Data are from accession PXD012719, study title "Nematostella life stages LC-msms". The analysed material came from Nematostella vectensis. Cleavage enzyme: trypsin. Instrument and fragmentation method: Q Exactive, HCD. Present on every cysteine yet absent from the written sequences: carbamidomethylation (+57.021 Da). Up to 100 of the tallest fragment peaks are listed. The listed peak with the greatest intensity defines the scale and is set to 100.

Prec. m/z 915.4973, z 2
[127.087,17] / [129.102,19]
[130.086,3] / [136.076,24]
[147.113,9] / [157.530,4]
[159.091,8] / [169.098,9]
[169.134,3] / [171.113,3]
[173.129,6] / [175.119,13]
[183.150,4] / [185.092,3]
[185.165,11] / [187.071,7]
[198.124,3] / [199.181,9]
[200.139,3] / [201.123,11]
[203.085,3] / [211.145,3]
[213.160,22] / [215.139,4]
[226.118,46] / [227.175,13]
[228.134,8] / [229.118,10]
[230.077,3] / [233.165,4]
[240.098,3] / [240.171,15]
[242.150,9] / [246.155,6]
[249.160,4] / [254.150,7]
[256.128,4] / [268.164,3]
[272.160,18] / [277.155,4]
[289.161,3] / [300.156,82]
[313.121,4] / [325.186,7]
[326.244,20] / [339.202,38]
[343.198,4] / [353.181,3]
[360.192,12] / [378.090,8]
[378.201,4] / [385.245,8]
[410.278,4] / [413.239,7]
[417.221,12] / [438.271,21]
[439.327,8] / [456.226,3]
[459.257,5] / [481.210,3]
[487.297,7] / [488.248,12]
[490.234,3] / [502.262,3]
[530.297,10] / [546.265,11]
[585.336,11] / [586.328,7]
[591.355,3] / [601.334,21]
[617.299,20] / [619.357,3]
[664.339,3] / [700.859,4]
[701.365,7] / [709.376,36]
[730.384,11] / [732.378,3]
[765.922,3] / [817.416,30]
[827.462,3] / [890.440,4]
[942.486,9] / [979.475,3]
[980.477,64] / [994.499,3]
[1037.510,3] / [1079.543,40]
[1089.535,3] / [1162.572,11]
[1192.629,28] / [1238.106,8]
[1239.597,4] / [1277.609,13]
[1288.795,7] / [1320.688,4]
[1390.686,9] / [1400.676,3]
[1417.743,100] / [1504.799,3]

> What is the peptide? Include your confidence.
#1 ADILPQLVYSLAEQNR (90%)

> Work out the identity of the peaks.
[(136.076, "Y immonium"), (173.129, "internal SL-CO"), (175.119, "y1"), (183.150, "internal LP-CO"), (185.165, "internal LV-CO"), (187.071, "b2"), (198.124, "internal PQ-CO"), (199.181, "internal IL-CO"), (201.123, "internal SL"), (211.145, "internal LP"), (213.160, "internal LV"), (226.118, "internal PQ"), (227.175, "internal IL"), (229.118, "internal DI"), (242.150, "internal QL"), (272.160, "a3"), (289.161, "y2"), (300.156, "b3"), (339.202, "internal LPQ"), (385.245, "a4"), (413.239, "b4"), (417.221, "y3"), (438.271, "internal PQLV"), (546.265, "y4"), (601.334, "internal PQLVY"), (617.299, "y5"), (700.859, "y12-NH3++"), (709.376, "y12++"), (730.384, "y6"), (765.922, "y13++"), (817.416, "y7"), (980.477, "y8"), (1079.543, "y9"), (1192.629, "y10"), (1320.688, "y11"), (1417.743, "y12")]

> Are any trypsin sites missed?
Missed sites: 0.

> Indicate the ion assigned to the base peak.
For m/z 1417.743, the assignment is y12: the last 12 residues (PQLVYSLAEQNR), charge 1+.

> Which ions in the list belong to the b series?
b2, b3 and b4.

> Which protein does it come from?
Sperm-associated antigen 6 (NEMVEDRAFT_v1g184716, A7S260), residues 82 to 97.